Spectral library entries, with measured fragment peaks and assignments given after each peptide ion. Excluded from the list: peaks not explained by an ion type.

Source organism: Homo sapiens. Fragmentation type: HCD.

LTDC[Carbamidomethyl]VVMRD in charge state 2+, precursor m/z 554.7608
86.097: 100 <imm(L/I)>
88.040: 3 <imm(D)>
104.053: 2 <imm(M)>
133.043: 7 <imm(C(cam))>
187.144: 32 <a2>
189.087: 3 <int(TD-CO)>
197.128: 8 <b2-H2O>
199.071: 2 <int(TD-H2O)>
215.139: 18 <b2>
217.082: 5 <int(TD)>
232.111: 3 <int(C[Carbamidomethyl]V-CO)>
260.106: 3 <int(C[Carbamidomethyl]V)>
273.119: 3 <y2-NH3>
276.064: 7 <int(DC[Carbamidomethyl])>
290.145: 7 <y2>
312.155: 6 <b3-H2O>
330.165: 2 <b3>
375.133: 5 <int(DC[Carbamidomethyl]V)>
377.111: 3 <int(TDC[Carbamidomethyl])>
387.216: 2 <int(VMR)>
404.158: 3 <y3-NH3>
421.185: 13 <y3>
474.200: 2 <int(DC[Carbamidomethyl]VV)>
520.254: 27 <y4>
619.323: 18 <y5>
761.335: 2 <y6-H2O>
779.352: 22 <y6>
894.380: 27 <y7>
995.426: 11 <y8>
Assignment confidence: 99%

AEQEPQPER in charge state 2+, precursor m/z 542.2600
173.093: 15 <a2>
175.119: 13 <y1>
201.088: 13 <b2>
226.119: 9 <int(PQ)>
227.103: 3 <int(EP)>
230.114: 4 <int(EQ-CO)>
240.098: 13 <int(EQ-H2O)>
258.109: 13 <int(EQ)>
305.155: 2 <y5-NH3²⁺>
311.136: 1 <b3-H2O>
312.118: 2 <b3-NH3>
313.667: 8 <y5²⁺>
329.146: 8 <b3>
383.204: 2 <y3-H2O>
384.189: 10 <y3-NH3>
401.215: 31 <y3>
433.213: 8 <y7-H2O²⁺>
458.189: 3 <b4>
512.248: 2 <y4-NH3>
529.274: 2 <y4>
609.301: 3 <y5-NH3>
626.327: 100 <y5>
737.360: 5 <y6-H2O>
755.370: 11 <y6>
865.418: 2 <y7-H2O>
866.404: 7 <y7-NH3>
883.429: 11 <y7>
Assignment confidence: 99%